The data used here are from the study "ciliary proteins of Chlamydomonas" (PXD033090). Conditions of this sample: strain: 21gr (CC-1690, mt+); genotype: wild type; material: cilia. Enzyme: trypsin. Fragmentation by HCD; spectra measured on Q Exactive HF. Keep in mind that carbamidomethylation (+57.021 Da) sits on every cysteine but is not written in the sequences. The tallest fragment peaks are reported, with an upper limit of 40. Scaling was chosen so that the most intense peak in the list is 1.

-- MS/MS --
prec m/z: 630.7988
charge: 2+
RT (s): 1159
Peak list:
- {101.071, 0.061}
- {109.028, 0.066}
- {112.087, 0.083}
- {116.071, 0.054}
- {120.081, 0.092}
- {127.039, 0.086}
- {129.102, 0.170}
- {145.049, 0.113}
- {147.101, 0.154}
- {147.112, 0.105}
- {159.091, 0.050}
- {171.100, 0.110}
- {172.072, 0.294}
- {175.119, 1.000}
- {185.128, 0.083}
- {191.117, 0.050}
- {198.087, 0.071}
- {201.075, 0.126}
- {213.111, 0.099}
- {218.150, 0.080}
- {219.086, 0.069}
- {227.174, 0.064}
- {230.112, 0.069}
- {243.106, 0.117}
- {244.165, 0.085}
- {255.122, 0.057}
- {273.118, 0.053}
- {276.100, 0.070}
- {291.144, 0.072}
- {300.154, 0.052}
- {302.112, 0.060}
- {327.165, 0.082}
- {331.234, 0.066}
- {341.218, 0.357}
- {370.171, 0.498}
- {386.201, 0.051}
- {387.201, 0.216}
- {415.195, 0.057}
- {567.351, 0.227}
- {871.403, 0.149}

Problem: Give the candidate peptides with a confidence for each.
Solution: GNAFGAEDSAPPK
Posterior probability: 99%

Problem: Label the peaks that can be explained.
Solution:
m/z 147.112: y1 +K
m/z 244.165: y2 +P
m/z 341.218: y3 +P
m/z 871.403: y9
m/z 172.072: b2 +GN
m/z 243.106: b3 +A
m/z 129.102: y1-18
m/z 120.081: imm F

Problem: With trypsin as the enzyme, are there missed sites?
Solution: None.